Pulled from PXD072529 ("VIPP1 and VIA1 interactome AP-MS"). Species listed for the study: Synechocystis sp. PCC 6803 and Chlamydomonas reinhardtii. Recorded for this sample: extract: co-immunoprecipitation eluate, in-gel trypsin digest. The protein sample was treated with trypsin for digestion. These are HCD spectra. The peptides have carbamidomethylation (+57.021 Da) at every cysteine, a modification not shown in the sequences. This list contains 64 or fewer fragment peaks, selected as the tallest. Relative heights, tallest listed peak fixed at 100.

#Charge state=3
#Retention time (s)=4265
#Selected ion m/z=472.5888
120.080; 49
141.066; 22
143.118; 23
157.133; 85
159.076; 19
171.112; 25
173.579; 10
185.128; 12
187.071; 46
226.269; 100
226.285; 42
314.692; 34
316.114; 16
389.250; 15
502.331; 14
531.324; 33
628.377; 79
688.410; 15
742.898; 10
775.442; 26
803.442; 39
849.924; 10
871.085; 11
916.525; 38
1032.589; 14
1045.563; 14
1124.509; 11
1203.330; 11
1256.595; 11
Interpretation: AIGEELDWINKK (prob. 0.99)
Mods: none
Formula: C64H102N16O20
Calculated mass: 1414.7456 Da
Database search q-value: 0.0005
Protein: ABC transporter domain-containing protein (CHLRE_07g335400v5, A8JCJ9)
Protein positions: 359-370
Neutral mass: 1414.745 Da
Fragment annotation: 157.133: a2, 803.442: y6, 916.525: y7, 316.114: int GEE, 389.250: y3, 688.410: y5, 1045.563: y8, 502.331: y4, 185.128: b2, 1124.509: b10-NH3